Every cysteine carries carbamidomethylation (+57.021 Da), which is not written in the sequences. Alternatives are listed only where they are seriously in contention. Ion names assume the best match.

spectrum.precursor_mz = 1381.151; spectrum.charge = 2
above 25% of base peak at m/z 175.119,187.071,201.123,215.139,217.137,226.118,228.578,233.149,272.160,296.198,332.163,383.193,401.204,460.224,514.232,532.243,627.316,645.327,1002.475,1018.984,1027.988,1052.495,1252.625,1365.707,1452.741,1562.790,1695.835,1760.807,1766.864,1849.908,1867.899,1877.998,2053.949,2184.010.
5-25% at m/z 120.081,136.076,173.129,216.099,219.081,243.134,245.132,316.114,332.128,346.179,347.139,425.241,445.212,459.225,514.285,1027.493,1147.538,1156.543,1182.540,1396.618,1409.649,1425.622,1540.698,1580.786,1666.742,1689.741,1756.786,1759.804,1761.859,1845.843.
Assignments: y2 +LT = 233.149 | y17 = 1759.804 | b2 +IS = 201.123 | b5 +LAE = 514.285 | b6 +M = 645.327 | b9 +LED = 1002.475 | b11 +LH = 1252.625 | b12 +I = 1365.707 | b13 +S = 1452.741 | b14 +Q = 1580.786 | b15 +D = 1695.835 | b16 +A = 1766.864 | b17 +T = 1867.899 | b19 +GE = 2053.949 | b19 2+ = 1027.493 | y2-H2O = 215.139 | y3-H2O = 346.179 | b3-H2O = 296.198 | b6-H2O = 627.316 | b14-H2O = 1562.790 | b17-H2O = 1849.908 | b19-NH3 2+ = 1018.984 | b22-NH3 2+ = 1147.538 | a2 = 173.129 | internal DA = 187.071 | internal SQ = 216.099 | internal ML-CO = 217.137 | internal SM = 219.081 | internal LE = 243.134 | internal ML = 245.132 | internal SLA = 272.160 | internal GEE = 316.114 | internal AEM = 332.128 | internal SML = 332.163 | internal GASM = 347.139 | internal SLAE = 401.204 | internal LAEM = 445.212 | b19 2+ 13C = 1027.988 | y17 13C = 1760.807
Proposed peptide: ISLAEMLEDLHISQDATGEEGASMLT (confident)
Modifications: none; Elemental formula: C115H189N29O45S2; Theoretical neutral mass: 2760.2834 Da; Matched intensity: 66%; Backbone bonds with an ion: 13 of 25; From protein: 60S ribosomal export protein NMD3 (NMD3, Q96D46); Protein's organism: Homo sapiens; Precursor neutral mass: 2760.287 Da; Residues whose order the peaks leave open: I1-S2, L3-E5, L7-D9, L10-H11, G18-E19, E20-M24, L25-T26

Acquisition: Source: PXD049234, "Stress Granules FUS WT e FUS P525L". Sample organism: Homo sapiens. Sample conditions: material: stress granule immunoprecipitate; genotype: FUS P525L; treatment: anti-GFP pull-down (GFP-G3BP1); stress: sodium arsenite 0.5 mM. The enzyme used for digestion was trypsin. Data were collected with HCD fragmentation on Orbitrap Exploris 480.